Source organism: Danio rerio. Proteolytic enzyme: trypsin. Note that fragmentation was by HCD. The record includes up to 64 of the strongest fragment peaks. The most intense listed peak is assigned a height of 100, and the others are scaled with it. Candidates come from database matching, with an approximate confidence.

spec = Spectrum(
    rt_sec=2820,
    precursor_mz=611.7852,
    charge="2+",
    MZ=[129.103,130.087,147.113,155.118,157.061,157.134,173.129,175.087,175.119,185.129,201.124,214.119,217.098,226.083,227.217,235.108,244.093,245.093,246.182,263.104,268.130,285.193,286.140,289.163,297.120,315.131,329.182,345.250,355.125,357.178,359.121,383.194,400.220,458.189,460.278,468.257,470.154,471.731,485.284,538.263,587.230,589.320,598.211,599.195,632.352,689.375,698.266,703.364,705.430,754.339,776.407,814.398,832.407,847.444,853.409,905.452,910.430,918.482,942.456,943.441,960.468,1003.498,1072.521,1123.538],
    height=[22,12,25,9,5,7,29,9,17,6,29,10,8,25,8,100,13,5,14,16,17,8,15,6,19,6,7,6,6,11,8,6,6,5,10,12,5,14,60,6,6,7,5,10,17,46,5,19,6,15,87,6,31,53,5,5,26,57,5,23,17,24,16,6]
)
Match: DFQENEDVVK (confidence 0.99)
Mods: none
Formula: C52H79N13O21
Calculated monoisotopic mass: 1221.5513 Da
Bonds covered: 8 of 9
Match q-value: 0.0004
Source protein: Si:ch211-167b20.8 (ppp1r3f, A0A0R4IXC4)
Neutral mass: 1221.556 Da
Order taken from the database: D1-F2
Assigned peaks: {"y1-H2O": 129.103, "y1-NH3": 130.087, "y1": 147.113, "a2": 235.108, "b2-H2O": 245.093, "y2": 246.182, "b2": 263.104, "y3": 345.250, "internal NED": 359.121, "internal NEDV": 458.189, "y4": 460.278, "y8-H2O(2+)": 471.731, "y5": 589.320, "y6": 703.364, "y7-H2O": 814.398, "y7": 832.407, "y8-H2O": 942.456, "y8-NH3": 943.441, "y8": 960.468}